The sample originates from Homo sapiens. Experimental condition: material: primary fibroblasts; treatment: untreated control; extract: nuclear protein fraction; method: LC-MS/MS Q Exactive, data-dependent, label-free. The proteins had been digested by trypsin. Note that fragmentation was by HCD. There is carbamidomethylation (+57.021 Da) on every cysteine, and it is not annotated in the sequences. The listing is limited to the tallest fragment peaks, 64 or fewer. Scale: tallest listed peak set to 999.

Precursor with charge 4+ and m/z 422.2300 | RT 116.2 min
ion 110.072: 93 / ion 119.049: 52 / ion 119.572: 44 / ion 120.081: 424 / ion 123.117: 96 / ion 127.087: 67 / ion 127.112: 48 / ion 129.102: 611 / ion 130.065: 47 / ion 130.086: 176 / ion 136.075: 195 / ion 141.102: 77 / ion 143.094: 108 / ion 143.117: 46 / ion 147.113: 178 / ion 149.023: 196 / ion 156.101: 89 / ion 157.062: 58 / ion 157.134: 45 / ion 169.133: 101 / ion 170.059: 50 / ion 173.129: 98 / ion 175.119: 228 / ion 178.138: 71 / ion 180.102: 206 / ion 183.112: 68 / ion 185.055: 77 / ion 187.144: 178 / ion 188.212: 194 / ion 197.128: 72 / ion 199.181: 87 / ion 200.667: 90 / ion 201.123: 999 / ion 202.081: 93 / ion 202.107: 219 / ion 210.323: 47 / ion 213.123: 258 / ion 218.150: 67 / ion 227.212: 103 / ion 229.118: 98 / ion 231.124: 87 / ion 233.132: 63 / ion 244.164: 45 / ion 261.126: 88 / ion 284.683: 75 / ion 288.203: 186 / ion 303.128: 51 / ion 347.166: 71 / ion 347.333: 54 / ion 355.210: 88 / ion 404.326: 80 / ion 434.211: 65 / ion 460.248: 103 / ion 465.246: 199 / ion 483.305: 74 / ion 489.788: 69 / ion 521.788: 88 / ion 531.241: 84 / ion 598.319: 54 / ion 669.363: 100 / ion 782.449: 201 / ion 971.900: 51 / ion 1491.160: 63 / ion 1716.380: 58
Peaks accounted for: 110.07 = H immonium | 129.10 = y1-H2O | 130.09 = y1-NH3 | 147.11 = y1 | 201.12 = a2 | 218.15 = y2 | 229.12 = b2 | 303.13 = int. SNT | 355.21 = y3 | 465.25 = y8^2+ | 483.31 = y4 | 489.79 = y9-CH4SO^2+ | 521.79 = y9^2+ | 531.24 = b5 | 669.36 = y6 | 782.45 = y7
Call: DISNTLIM[Oxidation]LADKHAK
Reliability: 0.99
Close rivals: none close
Modified residues: oxidation on M8
Molecular formula: C72H124N20O24S
Mass error: +5.4 ppm
Bond coverage: 10 of 14
Measured neutral mass: 1684.891 Da
Order not fixed by the main ion series: D1-I2, S3-T5, A10-D11